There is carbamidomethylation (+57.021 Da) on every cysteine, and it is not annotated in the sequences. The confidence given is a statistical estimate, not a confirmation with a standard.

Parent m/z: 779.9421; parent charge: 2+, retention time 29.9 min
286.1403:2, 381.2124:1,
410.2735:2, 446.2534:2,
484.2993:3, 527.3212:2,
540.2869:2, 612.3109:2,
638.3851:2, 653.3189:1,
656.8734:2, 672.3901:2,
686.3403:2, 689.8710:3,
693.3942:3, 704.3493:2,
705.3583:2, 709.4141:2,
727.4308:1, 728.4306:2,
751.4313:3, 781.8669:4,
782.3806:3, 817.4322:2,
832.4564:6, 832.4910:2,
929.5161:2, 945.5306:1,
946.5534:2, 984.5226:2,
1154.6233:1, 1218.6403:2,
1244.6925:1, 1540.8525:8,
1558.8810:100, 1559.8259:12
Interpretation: SKVEGLIKDNNLTK (0.90)
Modified residues: none
Chemical formula: C67H119N19O23
Precursor error: -1.9 ppm
Bonds covered: 5 of 13
From protein: Outer membrane protein assembly factor BamA (BKM63_09440, A0A1J7BTF1)
Species: Flavobacterium johnsoniae
Measured neutral mass: 1557.870 Da
Assigned peaks:
- y12++, 672.3901
- y6-H2O, 686.3403
- y6, 704.3493
- b7-H2O, 709.4141
- b7, 727.4308
- y7, 832.4564
- y8, 945.5306
- y11, 1244.6925
- precursor, 1558.8810

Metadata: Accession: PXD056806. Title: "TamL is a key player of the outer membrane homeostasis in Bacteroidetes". Species sampled: Flavobacterium johnsoniae. Sample details: medium: CYE medium. Digestion enzyme: trypsin. Instrument | timsTOF Pro.